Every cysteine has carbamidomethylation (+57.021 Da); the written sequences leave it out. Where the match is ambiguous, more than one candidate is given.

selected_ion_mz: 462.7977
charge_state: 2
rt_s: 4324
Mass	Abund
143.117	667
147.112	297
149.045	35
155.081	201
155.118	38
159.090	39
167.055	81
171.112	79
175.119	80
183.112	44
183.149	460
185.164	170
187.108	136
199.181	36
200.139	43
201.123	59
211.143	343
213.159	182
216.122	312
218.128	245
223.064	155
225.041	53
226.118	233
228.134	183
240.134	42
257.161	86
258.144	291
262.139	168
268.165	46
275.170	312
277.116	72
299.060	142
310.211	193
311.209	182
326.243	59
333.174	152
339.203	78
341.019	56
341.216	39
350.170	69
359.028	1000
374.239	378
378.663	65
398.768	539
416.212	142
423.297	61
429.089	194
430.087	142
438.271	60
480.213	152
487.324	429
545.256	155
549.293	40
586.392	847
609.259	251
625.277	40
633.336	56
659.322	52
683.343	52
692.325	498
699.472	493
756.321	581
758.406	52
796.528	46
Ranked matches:
1) AGPLVIVQK (confidence 0.99)
Modifications: none | Mass error: +0.5 ppm | Matched intensity: 37% | Protein: Glutamine-synthetase adenylyltransferase (B9G79_17420, A0A1Z3NCN4) | Protein positions: 580-588 | Protein's organism: Bdellovibrio bacteriovorus
Labelled peaks: 147.112 [y1], 226.118 [b3], 257.161 [y2-H2O], 258.144 [y2-NH3], 268.165 [int. GPL], 275.170 [y2], 310.211 [int. PLV], 311.209 [a4], 326.243 [int. LVI], 339.203 [b4], 341.216 [int. IVQ], 374.239 [y3], 398.768 [y7 2+], 423.297 [int. PLVI], 438.271 [b5], 487.324 [y4], 586.392 [y5], 699.472 [y6], 796.528 [y7]

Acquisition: Recorded for this sample: organism: Bdellovibrio bacteriovorus; material: cells; extract: whole cell extract; method: Q Exactive, HCD, 120 min gradient. Digestion protease: trypsin. Dissociation method: HCD.